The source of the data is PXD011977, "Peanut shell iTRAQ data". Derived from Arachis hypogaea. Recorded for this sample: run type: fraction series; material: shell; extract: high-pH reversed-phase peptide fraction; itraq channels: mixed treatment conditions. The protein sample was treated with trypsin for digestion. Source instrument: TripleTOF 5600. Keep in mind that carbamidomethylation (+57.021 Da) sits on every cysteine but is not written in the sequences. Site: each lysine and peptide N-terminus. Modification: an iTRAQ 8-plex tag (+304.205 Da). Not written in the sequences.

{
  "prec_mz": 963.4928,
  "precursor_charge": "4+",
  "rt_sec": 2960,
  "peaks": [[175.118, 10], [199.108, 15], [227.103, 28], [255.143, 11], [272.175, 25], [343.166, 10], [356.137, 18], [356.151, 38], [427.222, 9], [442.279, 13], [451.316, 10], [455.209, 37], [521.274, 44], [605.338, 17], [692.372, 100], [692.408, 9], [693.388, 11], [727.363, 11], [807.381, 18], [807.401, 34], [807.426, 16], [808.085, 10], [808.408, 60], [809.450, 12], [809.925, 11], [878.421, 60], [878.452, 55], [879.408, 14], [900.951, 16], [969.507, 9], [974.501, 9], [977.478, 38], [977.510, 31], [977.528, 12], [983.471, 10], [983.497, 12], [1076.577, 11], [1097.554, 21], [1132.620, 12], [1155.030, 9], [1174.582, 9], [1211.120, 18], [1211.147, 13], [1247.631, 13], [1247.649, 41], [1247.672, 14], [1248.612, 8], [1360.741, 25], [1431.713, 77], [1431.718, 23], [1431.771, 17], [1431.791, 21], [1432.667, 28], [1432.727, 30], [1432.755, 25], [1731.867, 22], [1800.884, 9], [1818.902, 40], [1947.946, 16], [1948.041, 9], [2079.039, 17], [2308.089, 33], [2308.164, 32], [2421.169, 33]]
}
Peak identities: y1 +R 175.12, y2 +P 272.18, y4 +GL 442.28, y5 +Y 605.34, y6 +S 692.37, y7 +N(deam) 807.40, y8 +A 878.45, y9 +V 977.51, y10 +V 1076.58, y13 +PEE 1431.71, y22 2421.17, b8 1132.62, y2-17 255.14, y16-18(2+) 878.42, b15-17 1800.88, b15-17(2+) 900.95, b16-17 1947.95, b16-17(2+) 974.50
Match: TDSRPSIANLAGENSFIDNLPEEVVAN(deam)SYGLPR
Match confidence: 70%
Alternative assignments: TDSRPSIAN(deam)LAGENSFIDNLPEEVVANSYGLPR, 20%
The doubt is over which residue is modified.
Neutral mass: 3849.942 Da